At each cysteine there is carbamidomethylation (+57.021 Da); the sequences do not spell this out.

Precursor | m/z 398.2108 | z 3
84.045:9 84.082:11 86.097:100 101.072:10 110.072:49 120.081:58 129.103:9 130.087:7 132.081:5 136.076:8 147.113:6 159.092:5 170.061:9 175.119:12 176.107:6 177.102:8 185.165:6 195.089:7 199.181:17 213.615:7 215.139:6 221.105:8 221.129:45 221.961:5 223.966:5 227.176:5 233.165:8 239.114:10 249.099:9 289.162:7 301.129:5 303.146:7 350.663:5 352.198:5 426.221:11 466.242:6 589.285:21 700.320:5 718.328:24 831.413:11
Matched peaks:
175.119 → y1
289.162 → y2
426.221 → y3
213.615 → y3 2+
589.285 → y4
718.328 → y5
831.413 → y6
700.320 → y5-H2O
350.663 → y5-H2O 2+
221.129 → a2
199.181 → int LL-CO
227.176 → int LL
301.129 → int YH
84.045 → E-H2O immonium
86.097 → L/I immonium
110.072 → H immonium
120.081 → F immonium
136.076 → Y immonium
Matches:
- TFLLEYHNR | 98%
Modified residues: none | Elemental formula: C55H81N15O15 | Mass error: +5.8 ppm | Bond coverage: 6 of 8 | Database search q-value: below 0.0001 | Protein's organism: Homo sapiens | Order taken from the database: T1-L3

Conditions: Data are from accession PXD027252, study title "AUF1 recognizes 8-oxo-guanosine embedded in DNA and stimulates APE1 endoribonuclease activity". The biological material was derived from Homo sapiens. Pull-down with biotinylated dsDNA oligonucleotide baits; tryptic peptides on Acclaim PepMap RSLC C18 nano column, 125 min gradient, Q Exactive Plus data-dependent top-15 acquisition. Digestion enzyme: trypsin. The fragments were produced by HCD.